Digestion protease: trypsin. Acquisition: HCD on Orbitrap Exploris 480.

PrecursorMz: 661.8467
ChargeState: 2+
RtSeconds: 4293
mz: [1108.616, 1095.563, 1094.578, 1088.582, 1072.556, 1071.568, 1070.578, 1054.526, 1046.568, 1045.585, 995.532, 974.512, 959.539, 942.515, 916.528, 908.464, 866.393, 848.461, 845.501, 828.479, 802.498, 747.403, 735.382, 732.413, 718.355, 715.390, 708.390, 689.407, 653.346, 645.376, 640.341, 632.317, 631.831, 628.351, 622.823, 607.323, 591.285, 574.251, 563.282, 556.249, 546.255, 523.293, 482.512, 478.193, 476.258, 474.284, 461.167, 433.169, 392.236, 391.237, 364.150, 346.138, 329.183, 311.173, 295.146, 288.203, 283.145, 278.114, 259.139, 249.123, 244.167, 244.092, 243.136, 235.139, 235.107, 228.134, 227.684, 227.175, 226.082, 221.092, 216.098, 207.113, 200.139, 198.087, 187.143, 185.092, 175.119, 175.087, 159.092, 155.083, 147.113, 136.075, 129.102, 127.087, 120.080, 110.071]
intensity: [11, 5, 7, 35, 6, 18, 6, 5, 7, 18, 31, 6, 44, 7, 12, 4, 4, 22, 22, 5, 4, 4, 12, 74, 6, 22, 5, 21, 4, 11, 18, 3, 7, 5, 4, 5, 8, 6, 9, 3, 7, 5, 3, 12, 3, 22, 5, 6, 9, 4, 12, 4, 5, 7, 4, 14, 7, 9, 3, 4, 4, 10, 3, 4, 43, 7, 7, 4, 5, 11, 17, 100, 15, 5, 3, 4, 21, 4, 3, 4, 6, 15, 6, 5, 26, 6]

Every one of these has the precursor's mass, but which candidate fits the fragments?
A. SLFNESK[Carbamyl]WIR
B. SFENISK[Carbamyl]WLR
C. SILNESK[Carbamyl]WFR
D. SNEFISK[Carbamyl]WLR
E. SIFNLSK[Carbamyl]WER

Chosen: B (SFENISK[Carbamyl]WLR).

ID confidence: good
Annotation: a2 207.113 | y5 732.413 | y7 959.539 | b2 235.107 | y8 1088.582 | immonium F 120.080 | y5-NH3 715.390 | y6 845.501 | y3 474.284 | y1 175.119 | y8-NH3 1071.568 | EN-CO internal 216.098 | NI-CO internal 200.139 | y2 288.203 | b4 478.193 | b3 364.150 | y4 645.376 | EN internal 244.092 | y7-NH3 942.515 | NI internal 228.134 | b5-NH3 574.251 | y8-H2O 1070.578 | y4-NH3 628.351 | b4-NH3 461.167 | y6-NH3 828.479 | EN-H2O internal 226.082 | b3-H2O 346.138 | immonium W 159.092 | SK[Carbamyl] internal 259.139